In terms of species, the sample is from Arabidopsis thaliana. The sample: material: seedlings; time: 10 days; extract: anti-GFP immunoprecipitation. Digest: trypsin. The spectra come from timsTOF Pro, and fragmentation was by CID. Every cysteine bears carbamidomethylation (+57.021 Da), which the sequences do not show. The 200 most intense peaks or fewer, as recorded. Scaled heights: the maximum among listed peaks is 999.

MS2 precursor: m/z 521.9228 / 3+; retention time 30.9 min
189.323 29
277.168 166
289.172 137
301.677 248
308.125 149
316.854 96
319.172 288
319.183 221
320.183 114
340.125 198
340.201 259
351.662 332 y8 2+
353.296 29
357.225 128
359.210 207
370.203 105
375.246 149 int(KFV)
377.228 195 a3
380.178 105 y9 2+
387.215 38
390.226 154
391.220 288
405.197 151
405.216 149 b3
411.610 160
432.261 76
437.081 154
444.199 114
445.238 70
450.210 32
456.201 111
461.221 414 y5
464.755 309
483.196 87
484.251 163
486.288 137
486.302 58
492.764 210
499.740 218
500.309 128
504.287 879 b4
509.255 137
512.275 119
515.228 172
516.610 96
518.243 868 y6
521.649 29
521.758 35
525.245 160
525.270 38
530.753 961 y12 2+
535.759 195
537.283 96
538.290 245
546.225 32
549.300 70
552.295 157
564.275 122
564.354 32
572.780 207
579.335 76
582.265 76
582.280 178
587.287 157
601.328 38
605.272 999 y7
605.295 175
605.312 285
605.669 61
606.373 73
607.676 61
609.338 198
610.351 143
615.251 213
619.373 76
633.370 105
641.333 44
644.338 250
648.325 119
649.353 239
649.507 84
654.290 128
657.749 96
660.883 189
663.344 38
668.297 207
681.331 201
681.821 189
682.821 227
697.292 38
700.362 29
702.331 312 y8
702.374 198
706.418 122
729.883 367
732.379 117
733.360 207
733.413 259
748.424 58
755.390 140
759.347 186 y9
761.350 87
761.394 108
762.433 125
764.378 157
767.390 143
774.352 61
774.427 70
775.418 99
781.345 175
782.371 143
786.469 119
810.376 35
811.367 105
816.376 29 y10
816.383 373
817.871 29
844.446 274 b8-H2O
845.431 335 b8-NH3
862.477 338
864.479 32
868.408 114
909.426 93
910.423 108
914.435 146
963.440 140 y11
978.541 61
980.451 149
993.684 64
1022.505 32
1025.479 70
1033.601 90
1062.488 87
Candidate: EKFVPFGGPSGGDGGR - 90%
Elemental formula: C69H102N20O22; Calculated monoisotopic mass: 1562.7478 Da; Precursor error: -0.8 ppm; Matched intensity: 29%; Bonds covered: 9 of 15; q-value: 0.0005